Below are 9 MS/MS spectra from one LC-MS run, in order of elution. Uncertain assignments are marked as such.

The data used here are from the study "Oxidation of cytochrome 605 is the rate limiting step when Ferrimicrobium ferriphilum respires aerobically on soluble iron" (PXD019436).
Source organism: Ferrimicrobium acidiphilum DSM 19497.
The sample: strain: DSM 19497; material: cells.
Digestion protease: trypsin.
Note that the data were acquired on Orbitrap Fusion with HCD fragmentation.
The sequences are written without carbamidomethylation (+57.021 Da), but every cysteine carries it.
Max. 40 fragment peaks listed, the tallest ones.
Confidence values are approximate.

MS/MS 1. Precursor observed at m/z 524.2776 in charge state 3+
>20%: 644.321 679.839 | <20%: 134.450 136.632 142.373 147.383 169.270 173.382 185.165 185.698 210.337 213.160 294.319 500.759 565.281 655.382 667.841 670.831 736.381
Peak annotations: 500.76: y9^2, 565.28: y10^2, 644.32: y12^2, 679.84: y13^2, 736.38: y14^2, 213.16: b2, 670.83: y13-H2O^2, 185.17: a2
Rank 1: VLAGTQ[+0.9840]SPEAGEVRR
ID confidence: 90%

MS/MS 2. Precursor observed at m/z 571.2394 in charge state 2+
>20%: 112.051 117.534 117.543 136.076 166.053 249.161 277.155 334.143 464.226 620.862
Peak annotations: 166.05: y1, 334.14: y3, 277.16: b2, 249.16: a2, 136.08: imm. Y
Rank 1: LYEETGDPAM[+15.9949]
ID confidence: 65%

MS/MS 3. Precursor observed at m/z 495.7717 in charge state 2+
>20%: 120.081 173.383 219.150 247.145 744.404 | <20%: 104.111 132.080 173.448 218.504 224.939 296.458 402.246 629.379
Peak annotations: 402.25: y3, 629.38: y5, 744.40: y6, 247.15: b2, 219.15: a2, 120.08: imm. F
Rank 1: FVDNILNR
ID confidence: 75%

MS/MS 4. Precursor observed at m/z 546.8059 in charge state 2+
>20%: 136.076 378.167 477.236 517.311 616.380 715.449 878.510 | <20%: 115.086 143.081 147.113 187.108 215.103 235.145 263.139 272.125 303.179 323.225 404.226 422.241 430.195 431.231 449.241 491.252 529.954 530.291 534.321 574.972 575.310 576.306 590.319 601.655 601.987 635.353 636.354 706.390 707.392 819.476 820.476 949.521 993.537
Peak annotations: 303.18: y3, 404.23: y4, 517.31: y5, 616.38: y6, 715.45: y7, 878.51: y8, 993.54: y9, 215.10: b2, 378.17: b3, 477.24: b4, 576.31: b5, 187.11: a2, 449.24: a4, 235.15: internal YV-CO, 263.14: internal YV, 136.08: imm. Y
Rank 1: VDYVVITAGR
ID confidence: 99%

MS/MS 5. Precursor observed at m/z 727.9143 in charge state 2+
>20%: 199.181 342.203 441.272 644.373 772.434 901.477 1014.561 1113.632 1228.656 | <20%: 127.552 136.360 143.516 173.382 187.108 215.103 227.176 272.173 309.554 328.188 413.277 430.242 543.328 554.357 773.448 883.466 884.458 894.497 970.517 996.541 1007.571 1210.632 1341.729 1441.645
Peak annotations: 272.17: y2, 430.24: y4, 543.33: y5, 644.37: y6, 772.43: y7, 901.48: y8, 1014.56: y9, 1113.63: y10, 1228.66: y11, 227.18: b2, 342.20: b3, 441.27: b4, 554.36: b5, 883.47: y8-H2O, 884.46: y8-NH3, 996.54: y9-H2O, 894.50: b8-H2O, 1007.57: b9-H2O, 199.18: a2, 413.28: a4, 187.11: internal DV-CO, 215.10: internal DV, 328.19: internal IDV
Rank 1: IIDVIEQTISAPR
ID confidence: 99%

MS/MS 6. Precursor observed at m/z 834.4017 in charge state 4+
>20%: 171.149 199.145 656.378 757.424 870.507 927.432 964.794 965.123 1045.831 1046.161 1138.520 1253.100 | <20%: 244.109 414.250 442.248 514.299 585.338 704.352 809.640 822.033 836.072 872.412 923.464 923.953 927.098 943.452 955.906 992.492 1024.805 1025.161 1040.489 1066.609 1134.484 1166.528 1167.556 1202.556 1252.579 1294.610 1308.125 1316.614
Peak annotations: 514.30: y4, 585.34: y5, 656.38: y6, 757.42: y7, 870.51: y8, 1066.61: y10, 923.46: y16^2, 1166.53: y20^2, 1252.58: y22^2, 1316.61: y23^2, 927.10: y24^3, 964.79: y25^3, 1045.83: y27^3, 199.15: b2, 442.25: b4, 1134.48: b19^2, 822.03: b21^3, 1308.13: y23-NH3^2, 171.15: a2, 414.25: a4, 244.11: internal GW, 927.43: y24^3 M+1, 965.12: y25^3 M+1, 1046.16: y27^3 M+1
Rank 1: VVGWLM[+15.9949]QTASDFHGFYHDCPVLTAAPIER picked at isotope +1
ID confidence: 85%

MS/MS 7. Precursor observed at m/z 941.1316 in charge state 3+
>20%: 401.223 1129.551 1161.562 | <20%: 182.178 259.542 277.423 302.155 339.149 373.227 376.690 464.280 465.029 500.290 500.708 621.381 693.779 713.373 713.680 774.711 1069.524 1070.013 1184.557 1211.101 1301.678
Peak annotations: 621.38: y5, 1301.68: y11, 1069.52: y19^2, 1161.56: y21^2, 1211.10: y22^2, 302.16: b3, 401.22: b4, 500.29: b5, 373.23: a4
Rank 1: AMVVVPSPM[+15.9949]GGDYTVYSSTQ[+0.9840]IPHVLR
ID confidence: 50%

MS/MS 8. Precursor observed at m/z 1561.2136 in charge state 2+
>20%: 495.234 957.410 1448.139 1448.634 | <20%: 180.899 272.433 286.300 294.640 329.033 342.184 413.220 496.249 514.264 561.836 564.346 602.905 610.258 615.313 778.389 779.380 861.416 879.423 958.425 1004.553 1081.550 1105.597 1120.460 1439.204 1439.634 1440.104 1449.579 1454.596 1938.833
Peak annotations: 495.23: y5, 610.26: y6, 957.41: y9, 1120.46: y10, 1454.60: y14, 1448.14: y28^2, 1004.55: b9, 1105.60: b10, 1439.63: y28-NH3^2, 342.18: internal PPF, 413.22: internal PPFA, 514.26: internal PPFAT, 615.31: internal PPFATT, 1448.63: y28^2 M+1
Rank 1: LLPPFATTYTPSYSGAGGGYYPSYDPNGHA
ID confidence: 90%

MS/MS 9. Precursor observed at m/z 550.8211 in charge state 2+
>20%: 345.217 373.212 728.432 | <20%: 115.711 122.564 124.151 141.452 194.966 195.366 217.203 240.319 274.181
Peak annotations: no ion series assigned
Rank 1: no peptide assigned